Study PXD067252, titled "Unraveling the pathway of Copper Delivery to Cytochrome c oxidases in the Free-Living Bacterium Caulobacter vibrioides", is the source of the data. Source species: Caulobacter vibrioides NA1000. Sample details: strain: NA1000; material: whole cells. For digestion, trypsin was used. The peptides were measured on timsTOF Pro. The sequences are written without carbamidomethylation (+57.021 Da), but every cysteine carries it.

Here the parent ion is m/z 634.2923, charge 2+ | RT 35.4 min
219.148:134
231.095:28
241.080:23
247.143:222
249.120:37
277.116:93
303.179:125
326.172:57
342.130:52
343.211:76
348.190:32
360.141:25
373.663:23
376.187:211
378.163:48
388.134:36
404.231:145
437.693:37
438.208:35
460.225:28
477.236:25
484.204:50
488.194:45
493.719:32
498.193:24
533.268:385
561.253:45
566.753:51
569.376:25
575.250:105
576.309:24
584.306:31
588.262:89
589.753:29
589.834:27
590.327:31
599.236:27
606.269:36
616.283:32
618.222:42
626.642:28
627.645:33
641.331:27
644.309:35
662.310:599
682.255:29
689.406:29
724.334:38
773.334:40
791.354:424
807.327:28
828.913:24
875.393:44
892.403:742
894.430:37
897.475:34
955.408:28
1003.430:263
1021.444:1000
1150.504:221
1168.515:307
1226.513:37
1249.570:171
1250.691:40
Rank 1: VFETEEETGAR
Probability: 99%
Not ruled out: none in contention
Mods: none
Molecular formula: C53H82N14O22
Theoretical neutral mass: 1266.5728 Da
Cleavages seen: 7 of 10
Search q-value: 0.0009
From protein: DNA-directed RNA polymerase subunit beta (rpoB, B8GZW7)
Precursor neutral mass: 1266.570 Da
Specificity: one end was not made by the enzyme
Residues whose order the peaks leave open: E7-T8, G9-R11
Ion assignments:
219.148:134 (a2)
231.095:28 (n/a)
241.080:23 (n/a)
247.143:222 (b2)
249.120:37 (n/a)
277.116:93 (internal FE)
303.179:125 (y3)
326.172:57 (n/a)
342.130:52 (internal ETE-H2O)
343.211:76 (n/a)
348.190:32 (a3)
360.141:25 (internal ETE)
373.663:23 (n/a)
376.187:211 (b3)
378.163:48 (internal FET)
388.134:36 (internal EEE)
404.231:145 (n/a)
437.693:37 (n/a)
438.208:35 (n/a)
460.225:28 (n/a)
477.236:25 (b4)
484.204:50 (n/a)
488.194:45 (n/a)
493.719:32 (n/a)
498.193:24 (n/a)
533.268:385 (y5)
561.253:45 (n/a)
566.753:51 (n/a)
569.376:25 (n/a)
575.250:105 (n/a)
576.309:24 (n/a)
584.306:31 (n/a)
588.262:89 (b5-H2O)
589.753:29 (n/a)
589.834:27 (n/a)
590.327:31 (n/a)
599.236:27 (n/a)
606.269:36 (n/a)
616.283:32 (n/a)
618.222:42 (n/a)
626.642:28 (n/a)
627.645:33 (n/a)
641.331:27 (n/a)
644.309:35 (n/a)
662.310:599 (y6)
682.255:29 (n/a)
689.406:29 (n/a)
724.334:38 (n/a)
773.334:40 (n/a)
791.354:424 (y7)
807.327:28 (n/a)
828.913:24 (n/a)
875.393:44 (n/a)
892.403:742 (y8)
894.430:37 (n/a)
897.475:34 (n/a)
955.408:28 (n/a)
1003.430:263 (y9-H2O)
1021.444:1000 (y9)
1150.504:221 (y10-H2O)
1168.515:307 (y10)
1226.513:37 (n/a)
1249.570:171 (n/a)
1250.691:40 (n/a)